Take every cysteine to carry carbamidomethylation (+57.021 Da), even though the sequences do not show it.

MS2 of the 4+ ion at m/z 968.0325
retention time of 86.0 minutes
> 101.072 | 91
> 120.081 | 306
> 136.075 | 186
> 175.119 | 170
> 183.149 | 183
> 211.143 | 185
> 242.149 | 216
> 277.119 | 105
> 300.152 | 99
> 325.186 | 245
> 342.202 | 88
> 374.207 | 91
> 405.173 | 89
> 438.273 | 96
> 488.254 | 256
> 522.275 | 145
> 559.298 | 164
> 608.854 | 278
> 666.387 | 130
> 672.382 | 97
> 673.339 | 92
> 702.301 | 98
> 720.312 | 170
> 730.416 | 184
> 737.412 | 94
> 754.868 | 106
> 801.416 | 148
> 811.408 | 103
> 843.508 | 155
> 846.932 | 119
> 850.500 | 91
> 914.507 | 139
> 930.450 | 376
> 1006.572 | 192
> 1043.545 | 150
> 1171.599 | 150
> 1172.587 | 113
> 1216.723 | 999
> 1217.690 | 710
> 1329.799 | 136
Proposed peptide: TPTADFSPILQFEQDPVQILDALLPLYLNSQILR (highly likely, 90%)
Mods: none
Molecular formula: C179H282N42O53
Precursor mass error: +8.9 ppm
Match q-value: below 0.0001
Identified fragments:
> 101.072 | 91 immonium Q
> 120.081 | 306 immonium F
> 136.075 | 186 immonium Y
> 175.119 | 170 y1
> 183.149 | 183 internal PI-CO
> 211.143 | 185 internal PI
> 242.149 | 216 internal LQ
> 277.119 | 105 internal FE
> 300.152 | 99 b3
> 325.186 | 245 internal PVQ
> 342.202 | 88 internal ILD
> 374.207 | 91 internal PLY
> 405.173 | 89 internal QFE
> 438.273 | 96 internal PVQI
> 488.254 | 256 ?
> 522.275 | 145 ?
> 559.298 | 164 ?
> 608.854 | 278 y10++
> 666.387 | 130 ?
> 672.382 | 97 ?
> 673.339 | 92 ?
> 702.301 | 98 b7-H2O
> 720.312 | 170 b7
> 730.416 | 184 y6
> 737.412 | 94 ?
> 754.868 | 106 ?
> 801.416 | 148 ?
> 811.408 | 103 ?
> 843.508 | 155 y7
> 846.932 | 119 ?
> 850.500 | 91 ?
> 914.507 | 139 ?
> 930.450 | 376 b9
> 1006.572 | 192 y8
> 1043.545 | 150 b10
> 1171.599 | 150 b11
> 1172.587 | 113 ?
> 1216.723 | 999 y10
> 1217.690 | 710 ?
> 1329.799 | 136 y11

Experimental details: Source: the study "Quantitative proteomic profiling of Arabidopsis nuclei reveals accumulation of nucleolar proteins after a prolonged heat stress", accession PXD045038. The sample material stems from Arabidopsis thaliana. The sample: strain: Col-0; material: seedling nuclei; time: 15-day-old seedlings; medium: MS medium with 1% sucrose; extract: nuclear protein extract. Protease for the digest: trypsin. Recorded on Q Exactive Plus.